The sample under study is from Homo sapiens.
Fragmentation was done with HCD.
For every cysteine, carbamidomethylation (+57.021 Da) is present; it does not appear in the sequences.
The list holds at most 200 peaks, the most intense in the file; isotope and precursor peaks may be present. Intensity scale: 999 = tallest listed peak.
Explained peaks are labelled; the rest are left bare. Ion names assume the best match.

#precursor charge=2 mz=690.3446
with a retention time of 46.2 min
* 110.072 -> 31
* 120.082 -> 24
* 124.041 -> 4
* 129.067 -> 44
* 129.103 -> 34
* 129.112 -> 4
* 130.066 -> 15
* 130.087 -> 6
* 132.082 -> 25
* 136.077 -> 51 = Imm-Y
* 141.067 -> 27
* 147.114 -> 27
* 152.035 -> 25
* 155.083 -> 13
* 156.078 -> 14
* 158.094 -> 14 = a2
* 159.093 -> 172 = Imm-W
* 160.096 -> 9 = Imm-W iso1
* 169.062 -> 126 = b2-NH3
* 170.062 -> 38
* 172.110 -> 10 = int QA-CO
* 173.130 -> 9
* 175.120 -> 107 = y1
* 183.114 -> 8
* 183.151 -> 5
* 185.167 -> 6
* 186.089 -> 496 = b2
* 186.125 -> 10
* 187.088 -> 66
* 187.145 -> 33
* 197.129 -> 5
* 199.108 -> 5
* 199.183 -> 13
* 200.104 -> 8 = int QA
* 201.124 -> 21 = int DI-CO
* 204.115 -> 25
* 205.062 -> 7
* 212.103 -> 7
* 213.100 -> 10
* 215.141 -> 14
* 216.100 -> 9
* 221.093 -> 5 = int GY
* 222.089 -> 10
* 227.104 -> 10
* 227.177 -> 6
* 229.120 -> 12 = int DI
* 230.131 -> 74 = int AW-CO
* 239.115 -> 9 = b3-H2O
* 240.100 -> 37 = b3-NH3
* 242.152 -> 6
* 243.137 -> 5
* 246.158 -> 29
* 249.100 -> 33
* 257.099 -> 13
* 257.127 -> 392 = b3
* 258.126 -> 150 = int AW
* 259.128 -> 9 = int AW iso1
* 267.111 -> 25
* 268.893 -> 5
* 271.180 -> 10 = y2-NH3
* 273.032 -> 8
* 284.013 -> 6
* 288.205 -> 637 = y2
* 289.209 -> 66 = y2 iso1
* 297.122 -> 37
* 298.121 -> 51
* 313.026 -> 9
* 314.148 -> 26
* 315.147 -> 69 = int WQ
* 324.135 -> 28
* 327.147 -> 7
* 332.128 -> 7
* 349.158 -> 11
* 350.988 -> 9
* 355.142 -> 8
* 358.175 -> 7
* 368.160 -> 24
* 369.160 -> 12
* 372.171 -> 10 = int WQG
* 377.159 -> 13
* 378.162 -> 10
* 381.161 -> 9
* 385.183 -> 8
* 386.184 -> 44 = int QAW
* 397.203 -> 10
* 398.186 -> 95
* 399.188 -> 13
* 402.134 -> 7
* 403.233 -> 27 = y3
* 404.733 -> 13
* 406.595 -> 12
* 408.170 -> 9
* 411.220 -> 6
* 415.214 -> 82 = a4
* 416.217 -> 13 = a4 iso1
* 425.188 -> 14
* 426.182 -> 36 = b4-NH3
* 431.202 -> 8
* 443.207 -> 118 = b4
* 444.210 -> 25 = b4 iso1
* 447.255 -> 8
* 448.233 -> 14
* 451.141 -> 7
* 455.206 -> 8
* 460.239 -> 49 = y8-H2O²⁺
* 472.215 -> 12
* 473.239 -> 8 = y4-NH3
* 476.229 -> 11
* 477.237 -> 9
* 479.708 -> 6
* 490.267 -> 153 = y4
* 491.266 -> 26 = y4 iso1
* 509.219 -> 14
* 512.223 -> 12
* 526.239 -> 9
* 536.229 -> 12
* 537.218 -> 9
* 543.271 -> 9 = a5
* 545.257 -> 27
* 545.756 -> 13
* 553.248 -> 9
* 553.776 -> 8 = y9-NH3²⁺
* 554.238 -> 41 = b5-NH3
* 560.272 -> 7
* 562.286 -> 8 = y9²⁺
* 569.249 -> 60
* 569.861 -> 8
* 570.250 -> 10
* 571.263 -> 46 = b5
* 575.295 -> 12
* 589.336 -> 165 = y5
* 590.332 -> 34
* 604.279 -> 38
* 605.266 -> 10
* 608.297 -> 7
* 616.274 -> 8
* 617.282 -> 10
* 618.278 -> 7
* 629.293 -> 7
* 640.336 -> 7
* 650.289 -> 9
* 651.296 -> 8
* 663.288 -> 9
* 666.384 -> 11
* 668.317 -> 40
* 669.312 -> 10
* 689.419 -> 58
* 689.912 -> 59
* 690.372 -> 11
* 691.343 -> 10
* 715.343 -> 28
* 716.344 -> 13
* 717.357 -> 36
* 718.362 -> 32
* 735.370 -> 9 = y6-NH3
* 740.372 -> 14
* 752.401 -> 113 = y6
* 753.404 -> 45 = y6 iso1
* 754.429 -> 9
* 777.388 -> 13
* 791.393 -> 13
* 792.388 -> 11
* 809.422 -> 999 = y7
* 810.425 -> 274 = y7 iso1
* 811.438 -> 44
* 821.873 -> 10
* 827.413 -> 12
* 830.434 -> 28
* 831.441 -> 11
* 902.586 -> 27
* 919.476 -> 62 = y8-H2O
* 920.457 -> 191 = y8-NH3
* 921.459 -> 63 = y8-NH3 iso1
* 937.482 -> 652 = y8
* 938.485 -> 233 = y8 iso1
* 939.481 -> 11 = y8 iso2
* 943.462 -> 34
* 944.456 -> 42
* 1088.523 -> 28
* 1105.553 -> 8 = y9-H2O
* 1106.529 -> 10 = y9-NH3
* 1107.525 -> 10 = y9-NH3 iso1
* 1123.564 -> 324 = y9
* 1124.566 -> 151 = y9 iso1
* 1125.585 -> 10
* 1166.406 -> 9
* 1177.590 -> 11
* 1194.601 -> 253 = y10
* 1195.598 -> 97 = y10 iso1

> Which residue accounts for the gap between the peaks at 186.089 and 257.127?
The spacing of 71.038 matches alanine (A), whose residue mass is 71.037.

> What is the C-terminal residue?
R = arginine.

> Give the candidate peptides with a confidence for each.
{"GQAWQGYVSDIR": "very high, 99%"}

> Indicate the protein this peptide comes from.
DNA fragmentation factor subunit beta (DFFB, O76075), residues 75 to 86.

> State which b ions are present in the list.
b2, b3, b4 and b5.